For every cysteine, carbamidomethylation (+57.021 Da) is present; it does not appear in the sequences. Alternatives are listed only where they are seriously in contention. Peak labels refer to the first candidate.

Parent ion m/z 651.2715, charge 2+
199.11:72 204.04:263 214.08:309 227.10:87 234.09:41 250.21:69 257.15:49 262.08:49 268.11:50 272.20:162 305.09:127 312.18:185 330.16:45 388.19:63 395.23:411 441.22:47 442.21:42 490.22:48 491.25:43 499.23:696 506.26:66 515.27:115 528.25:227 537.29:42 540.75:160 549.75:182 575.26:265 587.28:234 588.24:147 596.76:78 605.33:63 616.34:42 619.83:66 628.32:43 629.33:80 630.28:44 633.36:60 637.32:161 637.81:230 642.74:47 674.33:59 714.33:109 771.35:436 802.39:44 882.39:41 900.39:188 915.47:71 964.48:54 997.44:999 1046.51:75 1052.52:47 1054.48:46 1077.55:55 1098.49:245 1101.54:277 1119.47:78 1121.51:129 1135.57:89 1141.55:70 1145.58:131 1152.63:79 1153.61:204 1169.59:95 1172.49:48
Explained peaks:
| m/z | ion |
|---|---|
| 997.44 | y8 |
| 499.23 | y8 2+ |
| 771.35 | y6 |
| 204.04 | b1 |
| 1098.49 | y9 |
| 528.25 | y4 |
| 900.39 | y7 |
| 312.18 | y2 |
| 549.75 | y9 2+ |
| 540.75 | y9-H2O 2+ |
| 305.09 | b2 |
| 714.33 | y5 |
| 227.10 | PE internal |
| 199.11 | TP internal |
| 490.22 | y8-H2O 2+ |
| 441.22 | y3 |
| 882.39 | y7-H2O |
Match: [+43.0058]-CTPEGWSEHR
Assignment confidence: 99%
Precursor error: +2.3 ppm | Intensity explained: 46% | Taxon: Homo sapiens | Order not shown by the fragments: H9-R10

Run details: The sample analysed here came from Homo sapiens. The sample: strain: BT-474; material: cultured breast cancer cells; extract: full proteome, hydrophilic strong anion exchange fractionation; fraction: 13. Protein cleavage by trypsin. The fragmentation method was HCD.